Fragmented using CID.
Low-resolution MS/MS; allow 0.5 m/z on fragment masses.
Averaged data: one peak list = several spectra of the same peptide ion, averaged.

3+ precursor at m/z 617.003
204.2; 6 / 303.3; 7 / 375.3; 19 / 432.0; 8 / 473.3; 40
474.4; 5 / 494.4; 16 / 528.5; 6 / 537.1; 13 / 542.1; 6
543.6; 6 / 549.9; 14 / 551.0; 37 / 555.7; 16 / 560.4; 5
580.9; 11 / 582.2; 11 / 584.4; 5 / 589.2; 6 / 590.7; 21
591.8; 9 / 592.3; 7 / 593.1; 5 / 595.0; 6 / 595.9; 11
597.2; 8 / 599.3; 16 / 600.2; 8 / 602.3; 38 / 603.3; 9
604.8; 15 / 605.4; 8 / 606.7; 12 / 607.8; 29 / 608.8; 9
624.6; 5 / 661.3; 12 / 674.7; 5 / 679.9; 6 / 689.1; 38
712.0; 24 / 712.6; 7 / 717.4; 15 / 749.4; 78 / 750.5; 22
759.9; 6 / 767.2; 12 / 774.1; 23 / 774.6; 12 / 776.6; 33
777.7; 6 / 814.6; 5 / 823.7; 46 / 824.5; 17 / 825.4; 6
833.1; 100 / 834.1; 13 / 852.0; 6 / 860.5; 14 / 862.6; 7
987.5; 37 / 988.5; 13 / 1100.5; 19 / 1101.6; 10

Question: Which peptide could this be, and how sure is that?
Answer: ALLETSDKEIFEGIVGK
How sure: 99%

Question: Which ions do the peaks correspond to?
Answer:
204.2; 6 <y2> / 303.3; 7 <y3> / 375.3; 19 <y7(2+)> / 432.0; 8 <y8(2+)> / 473.3; 40 <y5>
474.4; 5 <y5 isotope> / 494.4; 16 <b9(2+)> / 528.5; 6 <?> / 537.1; 13 <?> / 542.1; 6 <?>
543.6; 6 <?> / 549.9; 14 <?> / 551.0; 37 <b10(2+)> / 555.7; 16 <y15(3+)> / 560.4; 5 <y10(2+)>
580.9; 11 <?> / 582.2; 11 <?> / 584.4; 5 <y6-18> / 589.2; 6 <?> / 590.7; 21 <?>
591.8; 9 <?> / 592.3; 7 <?> / 593.1; 5 <?> / 595.0; 6 <?> / 595.9; 11 <?>
597.2; 8 <?> / 599.3; 16 <?> / 600.2; 8 <?> / 602.3; 38 <y6> / 603.3; 9 <y6 isotope>
604.8; 15 <?> / 605.4; 8 <?> / 606.7; 12 <?> / 607.8; 29 <?> / 608.8; 9 <?>
624.6; 5 <b11(2+)> / 661.3; 12 <y12(2+)> / 674.7; 5 <?> / 679.9; 6 <b12-18(2+)> / 689.1; 38 <b12(2+)>
712.0; 24 <y13(2+)> / 712.6; 7 <?> / 717.4; 15 <b13(2+)> / 749.4; 78 <y7> / 750.5; 22 <y7 isotope>
759.9; 6 <?> / 767.2; 12 <?> / 774.1; 23 <b14(2+)> / 774.6; 12 <?> / 776.6; 33 <y14(2+)>
777.7; 6 <?> / 814.6; 5 <b15-18(2+)> / 823.7; 46 <b15(2+)> / 824.5; 17 <?> / 825.4; 6 <?>
833.1; 100 <y15(2+)> / 834.1; 13 <?> / 852.0; 6 <b16(2+)> / 860.5; 14 <?> / 862.6; 7 <y8>
987.5; 37 <b9> / 988.5; 13 <b9 isotope> / 1100.5; 19 <b10> / 1101.6; 10 <b10 isotope>

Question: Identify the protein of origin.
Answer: Probable DNA-directed RNA polymerase I subunit RPA2 (rpa2, Q9P7X8), residues 258 to 274.

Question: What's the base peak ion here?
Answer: mz=833.1; ion=y15(2+); description=the last 15 residues (LETSDKEIFEGIVGK), charge 2+